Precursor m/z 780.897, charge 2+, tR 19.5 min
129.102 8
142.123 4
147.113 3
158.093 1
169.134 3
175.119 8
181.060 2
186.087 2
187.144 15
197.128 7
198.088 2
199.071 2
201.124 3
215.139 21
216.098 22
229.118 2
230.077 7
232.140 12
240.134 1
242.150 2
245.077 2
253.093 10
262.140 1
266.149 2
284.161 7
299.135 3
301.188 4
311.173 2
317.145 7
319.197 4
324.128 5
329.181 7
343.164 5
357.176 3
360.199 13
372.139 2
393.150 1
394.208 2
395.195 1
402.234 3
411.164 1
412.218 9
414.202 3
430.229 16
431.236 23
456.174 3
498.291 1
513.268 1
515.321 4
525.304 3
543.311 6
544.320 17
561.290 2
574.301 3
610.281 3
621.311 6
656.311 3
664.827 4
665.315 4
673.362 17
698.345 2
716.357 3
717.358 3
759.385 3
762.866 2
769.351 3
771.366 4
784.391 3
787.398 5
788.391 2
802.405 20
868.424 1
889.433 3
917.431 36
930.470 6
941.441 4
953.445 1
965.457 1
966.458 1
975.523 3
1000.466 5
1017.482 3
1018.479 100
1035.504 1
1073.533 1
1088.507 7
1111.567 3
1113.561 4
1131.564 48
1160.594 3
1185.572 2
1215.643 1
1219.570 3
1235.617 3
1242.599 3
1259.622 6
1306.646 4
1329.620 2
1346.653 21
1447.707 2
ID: LTSQLTDEELAQGR
Certainty: 99%
Theoretical neutral mass: 1559.7791 Da
Bonds covered: 13 of 13
From protein: NAD-dependent malic enzyme, mitochondrial (ME2, P23368)
Protein's organism: Homo sapiens
Order not fixed by the main ion series: none
What each peak is: 175.119 [y1+], 232.140 [y2+], 360.199 [y3+], 431.236 [y4+], 544.320 [y5+], 673.362 [y6+], 802.405 [y7+], 917.431 [y8+], 1018.479 [y9+], 1131.564 [y10+], 1259.622 [y11+], 1346.653 [y12+], 1447.707 [y13+], 215.139 [b2+], 430.229 [b4+], 543.311 [b5+], 759.385 [b7+], 1017.482 [b9+], 158.093 [y1-NH3+], 784.391 [y7-H2O+], 1113.561 [y10-H2O+], 1242.599 [y11-NH3+], 621.311 [y11-H2O++], 1329.620 [y12-NH3+], 664.827 [y12-H2O++], 665.315 [y12-NH3++], 197.128 [b2-H2O+], 284.161 [b3-H2O+], 412.218 [b4-H2O+], 525.304 [b5-H2O+], 187.144 [a2+], 402.234 [a4+], 515.321 [a5+], 186.087 [QG internal], 198.088 [SQ-H2O internal], 216.098 [SQ internal], 242.150 [QL internal], 245.077 [DE internal], 299.135 [TSQ-H2O internal], 311.173 [SQL-H2O internal], 317.145 [TSQ internal], 329.181 [SQL internal]

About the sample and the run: The sample material stems from Homo sapiens. Frag. method: HCD.